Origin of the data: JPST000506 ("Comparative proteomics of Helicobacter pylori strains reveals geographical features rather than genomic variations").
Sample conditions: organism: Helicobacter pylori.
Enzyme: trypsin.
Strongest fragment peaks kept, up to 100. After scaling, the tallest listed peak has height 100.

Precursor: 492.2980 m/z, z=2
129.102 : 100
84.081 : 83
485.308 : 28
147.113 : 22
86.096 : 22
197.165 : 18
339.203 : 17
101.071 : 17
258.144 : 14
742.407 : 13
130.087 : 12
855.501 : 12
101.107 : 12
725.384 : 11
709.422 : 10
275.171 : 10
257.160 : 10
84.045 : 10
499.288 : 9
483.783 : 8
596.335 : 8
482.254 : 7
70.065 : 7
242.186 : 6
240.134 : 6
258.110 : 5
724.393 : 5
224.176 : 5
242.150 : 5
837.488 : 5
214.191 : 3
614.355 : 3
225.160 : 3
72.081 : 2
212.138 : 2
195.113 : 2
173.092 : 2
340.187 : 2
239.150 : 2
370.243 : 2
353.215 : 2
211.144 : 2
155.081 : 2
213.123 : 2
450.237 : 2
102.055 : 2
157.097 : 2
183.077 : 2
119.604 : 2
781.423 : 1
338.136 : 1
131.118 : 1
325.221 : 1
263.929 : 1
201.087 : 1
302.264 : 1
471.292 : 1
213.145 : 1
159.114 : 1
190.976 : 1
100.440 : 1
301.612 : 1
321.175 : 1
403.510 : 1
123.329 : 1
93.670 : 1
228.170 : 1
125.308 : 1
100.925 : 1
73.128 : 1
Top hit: KIQEPLQK, 99%
Mods: none | Formula: C44H78N12O13 | Monoisotopic mass: 982.5811 Da | Precursor error: +0.3 ppm | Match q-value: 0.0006 | Source protein: Protein phosphatase CheZ (cheZ, O24976) | Order not shown by the fragments: none
Matched peaks: y(1)-H2O (129.102), immonium K-NH3 (84.081), y(4) (485.308), y(1) (147.113), immonium L/I (86.096), int(PLQ) (339.203), immonium Q (101.071), y(2)-NH3 (258.144), y(6) (742.407), y(1)-NH3 (130.087), y(7) (855.501), a(1) (101.107), y(6)-NH3 (725.384), b(6) (709.422), y(2) (275.171), y(2)-H2O (257.160), immonium E-H2O (84.045), b(4) (499.288), precursor-NH3^2 (483.783), b(5) (596.335), b(4)-NH3 (482.254), immonium P (70.065), b(2) (242.186), int(QE) (258.110), y(6)-H2O (724.393), b(2)-H2O (224.176), int(IQ) (242.150), b(7) (837.488), a(2) (214.191), y(5) (614.355), b(2)-NH3 (225.160), int(EPL) (340.187), b(3) (370.243), b(3)-NH3 (353.215), int(PL) (211.144), immonium E (102.055), a(4) (471.292)